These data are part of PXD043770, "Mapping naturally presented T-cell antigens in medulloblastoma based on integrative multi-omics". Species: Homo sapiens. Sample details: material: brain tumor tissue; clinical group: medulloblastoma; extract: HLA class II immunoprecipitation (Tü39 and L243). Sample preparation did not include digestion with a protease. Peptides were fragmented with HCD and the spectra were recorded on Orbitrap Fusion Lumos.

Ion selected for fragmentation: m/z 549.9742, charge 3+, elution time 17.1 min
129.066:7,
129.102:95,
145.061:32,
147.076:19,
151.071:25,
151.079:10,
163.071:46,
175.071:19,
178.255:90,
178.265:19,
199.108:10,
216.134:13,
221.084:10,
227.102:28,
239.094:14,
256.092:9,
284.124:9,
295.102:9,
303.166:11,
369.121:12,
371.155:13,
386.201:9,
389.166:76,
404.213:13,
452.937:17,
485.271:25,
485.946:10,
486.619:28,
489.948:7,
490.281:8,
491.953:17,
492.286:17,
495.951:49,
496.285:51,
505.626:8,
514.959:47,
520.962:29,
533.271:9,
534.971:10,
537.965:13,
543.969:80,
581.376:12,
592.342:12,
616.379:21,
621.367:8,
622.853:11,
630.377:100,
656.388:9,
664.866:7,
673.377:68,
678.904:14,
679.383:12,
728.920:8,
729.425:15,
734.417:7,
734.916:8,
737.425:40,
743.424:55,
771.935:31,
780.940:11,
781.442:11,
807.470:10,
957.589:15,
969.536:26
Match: SSKTFKPKKNIPEGS (99%)
Calculated monoisotopic mass: 1646.8992 Da | Error: +1.0 ppm | Intensity explained: 58% | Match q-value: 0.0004 | Residues the ladder does not order: F5-K6, P7-I11
Peaks accounted for: 630.38: b11++, 543.97: prec-H2O+++, 389.17: y4, 673.38: y12++, 743.42: b13++, 163.07: y2, 737.43: y13++, 145.06: y2-H2O, 771.94: b14++, 520.96: y14+++, 227.10: int. PE, 969.54: y9, 485.27: y9++, 147.08: a2, 175.07: b2, 492.29: y13+++ iso1, 491.95: y13+++, 678.90: b12++, 371.16: y4-H2O, 404.21: b4, 216.13: int. SK, 581.38: int. PKKNI, 679.38: b6, 781.44: y14++ iso1, 622.85: y11++, 303.17: b3, 780.94: y14++, 199.11: int. PE-CO, 284.12: int. PEG, 533.27: b5-H2O, 386.20: b4-H2O, 621.37: b11-H2O++, 734.92: b13-NH3++, 734.42: b13-H2O++, 664.87: y12-NH3++